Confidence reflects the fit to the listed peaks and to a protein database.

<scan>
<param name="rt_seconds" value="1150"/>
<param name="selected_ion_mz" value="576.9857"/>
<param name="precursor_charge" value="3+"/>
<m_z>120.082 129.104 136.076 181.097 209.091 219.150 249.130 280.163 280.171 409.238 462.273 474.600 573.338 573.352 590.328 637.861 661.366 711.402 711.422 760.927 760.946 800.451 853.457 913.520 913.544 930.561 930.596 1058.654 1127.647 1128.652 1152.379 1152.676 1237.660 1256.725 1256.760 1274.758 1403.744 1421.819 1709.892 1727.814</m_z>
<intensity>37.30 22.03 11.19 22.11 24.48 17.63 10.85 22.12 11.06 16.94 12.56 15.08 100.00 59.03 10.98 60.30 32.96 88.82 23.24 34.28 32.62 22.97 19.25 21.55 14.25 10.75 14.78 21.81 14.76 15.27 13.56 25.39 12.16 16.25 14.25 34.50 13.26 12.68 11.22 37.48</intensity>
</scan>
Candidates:
* [Gln->pyro-Glu]-QPVFESKLRAQSVTR: high
Monoisotopic mass: 1727.9319 Da; Mass error: +2.0 ppm; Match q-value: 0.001; Source protein: GTPase IMAP family member 5 (GIMAP5, Q96F15); Protein's organism: Homo sapiens; Observed mass: 1727.935 Da; Residues the ladder does not order: Q1-P2, S12-R15
Peak identities: 573.338 (y10++) | 711.402 (y12++) | 637.861 (y11++) | 120.082 (imm F) | 760.927 (y13++) | 661.366 (y6) | 209.091 (b2) | 800.451 (y7-NH3) | 280.163 (a3) | 181.097 (a2) | 1058.654 (y9) | 913.520 (y8-NH3) | 409.238 (y7++) | 1256.725 (y11-H2O) | 1128.652 (y10-NH3) | 474.600 (y12+++) | 1127.647 (y10-H2O) | 462.273 (y4) | 590.328 (y5) | 930.561 (y8)

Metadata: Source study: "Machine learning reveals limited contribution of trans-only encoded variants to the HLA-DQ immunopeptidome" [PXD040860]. The sample was taken from Homo sapiens. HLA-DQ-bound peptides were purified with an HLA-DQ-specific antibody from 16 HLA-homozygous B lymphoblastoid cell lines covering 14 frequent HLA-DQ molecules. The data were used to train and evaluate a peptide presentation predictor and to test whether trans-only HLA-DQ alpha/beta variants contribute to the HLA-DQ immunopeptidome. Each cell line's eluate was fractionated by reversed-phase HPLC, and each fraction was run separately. Experimental condition: run type: fraction series; strain: IHW09043; material: HLA-homozygous B lymphoblastoid cells; medium: RPMI with 15% fetal bovine serum and sodium pyruvate; extract: HLA-DQ-bound peptides (SPVL3 antibody affinity eluate); fraction: RP-HPLC fraction 20. Digestion: none; peptides measured without protease treatment. Recorded on TripleTOF 5600.